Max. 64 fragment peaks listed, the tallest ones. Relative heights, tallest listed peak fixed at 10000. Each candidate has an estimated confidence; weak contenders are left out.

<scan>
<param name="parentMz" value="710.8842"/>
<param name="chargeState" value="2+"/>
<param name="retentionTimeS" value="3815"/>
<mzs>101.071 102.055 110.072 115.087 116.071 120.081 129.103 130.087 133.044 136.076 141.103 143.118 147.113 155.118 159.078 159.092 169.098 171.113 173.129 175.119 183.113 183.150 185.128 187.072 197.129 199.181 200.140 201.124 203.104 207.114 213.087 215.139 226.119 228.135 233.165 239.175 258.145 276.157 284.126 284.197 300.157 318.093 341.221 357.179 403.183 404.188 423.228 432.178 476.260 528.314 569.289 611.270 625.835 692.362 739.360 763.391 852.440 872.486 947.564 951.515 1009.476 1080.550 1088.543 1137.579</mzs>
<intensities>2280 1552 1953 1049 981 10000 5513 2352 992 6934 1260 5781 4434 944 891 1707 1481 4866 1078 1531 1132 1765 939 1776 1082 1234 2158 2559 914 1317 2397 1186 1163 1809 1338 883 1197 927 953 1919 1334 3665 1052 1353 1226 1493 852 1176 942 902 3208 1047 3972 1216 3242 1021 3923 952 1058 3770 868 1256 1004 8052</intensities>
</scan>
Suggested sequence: GLIGEVIC(+57.02)RFEK - near certain, 99%
Calculated monoisotopic mass: 1419.7544 Da
Explained intensity: 55%
Source protein: Nucleoside diphosphate kinase 1 (NDK1, P39207)
Protein positions: 16-27
Measured neutral mass: 1419.754 Da
Order not fixed by the main ion series: G1-L2, C8-R9
Marked peaks: 120.081: immonium F, 1137.579: y9, 143.118: a2, 129.103: y1-H2O, 171.113: b2, 147.113: y1, 625.835: y10^2, 852.440: y6, 951.515: y7, 739.360: y5, 569.289: y9^2, 130.087: y1-NH3, 284.197: b3, 187.072: internal GE, 102.055: immonium E, 300.157: internal IGE, 1080.550: y8, 258.145: y2-H2O, 341.221: b4, 133.044: immonium C(cam), 476.260: y7^2, 276.157: y2, 159.078: internal GE-CO, 423.228: y3

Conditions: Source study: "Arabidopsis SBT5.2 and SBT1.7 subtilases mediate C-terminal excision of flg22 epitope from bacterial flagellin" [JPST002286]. Sample conditions: organism: Arabidopsis thaliana; strain: Columbia; material: submerged culture medium; genotype: wild type; medium: B5 liquid medium with 1% sucrose; extract: Lys-C/trypsin digest. The digest was prepared with trypsin. Acquired on Q Exactive with HCD.